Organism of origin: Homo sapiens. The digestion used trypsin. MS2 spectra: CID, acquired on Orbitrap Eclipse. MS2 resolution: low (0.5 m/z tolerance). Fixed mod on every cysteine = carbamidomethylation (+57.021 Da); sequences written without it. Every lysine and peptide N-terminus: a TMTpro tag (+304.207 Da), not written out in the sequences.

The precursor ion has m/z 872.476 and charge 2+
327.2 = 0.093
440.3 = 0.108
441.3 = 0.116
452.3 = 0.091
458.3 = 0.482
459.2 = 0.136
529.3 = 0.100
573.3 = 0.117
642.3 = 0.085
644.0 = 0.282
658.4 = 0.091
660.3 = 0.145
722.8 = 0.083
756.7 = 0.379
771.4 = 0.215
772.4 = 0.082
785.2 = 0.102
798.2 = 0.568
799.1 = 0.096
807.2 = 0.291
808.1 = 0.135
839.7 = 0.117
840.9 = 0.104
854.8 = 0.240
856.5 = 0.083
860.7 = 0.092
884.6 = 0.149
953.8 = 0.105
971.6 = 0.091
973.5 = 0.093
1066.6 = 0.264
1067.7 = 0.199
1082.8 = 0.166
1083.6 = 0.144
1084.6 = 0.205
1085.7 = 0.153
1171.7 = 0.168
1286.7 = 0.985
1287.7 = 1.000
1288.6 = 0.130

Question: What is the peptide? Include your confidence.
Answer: SHEILSISDPQTL
Match confidence: secure, 99%

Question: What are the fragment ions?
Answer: 440.3 -> y4-H2O; 441.3 -> y4-NH3; 458.3 -> y4; 459.2 -> y4 iso1; 529.3 -> b2; 573.3 -> y5; 642.3 -> y6-H2O; 644.0 -> b9^2; 658.4 -> b3; 660.3 -> y6; 756.7 -> b11^2; 771.4 -> b4; 772.4 -> b4 iso1; 856.5 -> a5; 884.6 -> b5; 971.6 -> b6; 973.5 -> y9; 1066.6 -> b7-H2O; 1067.7 -> b7-H2O iso1; 1084.6 -> b7; 1085.7 -> b7 iso1; 1171.7 -> b8; 1286.7 -> b9; 1287.7 -> b9 iso1

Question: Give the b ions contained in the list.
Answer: b2, b3, b4, b5, b6, b7, b8, b9 and b11.

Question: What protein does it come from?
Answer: Retinol-binding protein 3 (RBP3, P10745), residues 58 to 70.

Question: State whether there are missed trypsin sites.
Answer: Missed sites: 0.